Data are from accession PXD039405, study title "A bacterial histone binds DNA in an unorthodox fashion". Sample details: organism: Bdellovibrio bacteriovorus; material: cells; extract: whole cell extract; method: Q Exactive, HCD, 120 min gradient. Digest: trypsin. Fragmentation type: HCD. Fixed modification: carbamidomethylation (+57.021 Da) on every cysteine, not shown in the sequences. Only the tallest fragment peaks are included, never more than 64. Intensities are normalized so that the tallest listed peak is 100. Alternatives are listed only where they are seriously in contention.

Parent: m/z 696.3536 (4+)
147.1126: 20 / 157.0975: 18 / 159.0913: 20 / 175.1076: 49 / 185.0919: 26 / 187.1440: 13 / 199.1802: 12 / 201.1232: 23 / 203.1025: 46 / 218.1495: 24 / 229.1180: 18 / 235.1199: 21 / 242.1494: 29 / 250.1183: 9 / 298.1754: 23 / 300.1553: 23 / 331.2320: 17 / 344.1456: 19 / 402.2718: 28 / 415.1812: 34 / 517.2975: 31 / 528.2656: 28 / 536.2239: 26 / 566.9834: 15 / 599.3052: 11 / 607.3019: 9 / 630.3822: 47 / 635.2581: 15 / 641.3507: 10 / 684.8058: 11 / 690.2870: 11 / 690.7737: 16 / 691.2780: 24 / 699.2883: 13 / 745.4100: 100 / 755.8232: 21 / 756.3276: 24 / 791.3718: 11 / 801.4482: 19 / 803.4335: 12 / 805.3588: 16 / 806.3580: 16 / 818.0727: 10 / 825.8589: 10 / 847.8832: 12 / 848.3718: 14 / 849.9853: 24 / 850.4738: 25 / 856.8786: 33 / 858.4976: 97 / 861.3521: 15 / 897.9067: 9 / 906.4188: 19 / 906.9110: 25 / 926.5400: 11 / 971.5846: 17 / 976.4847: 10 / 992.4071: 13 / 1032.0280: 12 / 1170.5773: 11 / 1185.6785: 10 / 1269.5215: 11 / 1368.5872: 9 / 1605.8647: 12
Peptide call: TTLQNYMTSHPHWDVILDIDALAK
Confidence: 99%
Alternative assignments: -
PTMs: none | Elemental formula: C125H192N32O38S | Monoisotopic mass: 2781.3796 Da | Mass error: +2.0 ppm | Explained intensity: 63% | Bond coverage: 13 of 23 | Protein match: Prolyl oligopeptidase family protein (Bd3466, Q6MHS4) | Position in protein: 109-132 | Organism: Bdellovibrio bacteriovorus | Observed mass: 2781.385 Da
Fragment matches:
147.11 → y1
159.09 → imm. W
175.11 → a2
185.09 → b2-H2O
201.12 → y2-NH3
203.10 → b2
218.15 → y2
229.12 → LD internal
235.12 → HP internal
242.15 → LQ internal
298.18 → b3-H2O
300.16 → IDA internal
331.23 → y3
344.15 → DID internal
402.27 → y4
415.18 → DIDA internal
517.30 → y5
536.22 → PHWD internal
630.38 → y6
745.41 → y7
803.43 → y14(2+)
847.88 → b14-H2O(2+)
848.37 → b14-NH3(2+)
856.88 → b14(2+)
858.50 → y8
897.91 → b15-NH3(2+)
906.42 → b15(2+)
971.58 → y9
1185.68 → y11
1605.86 → y14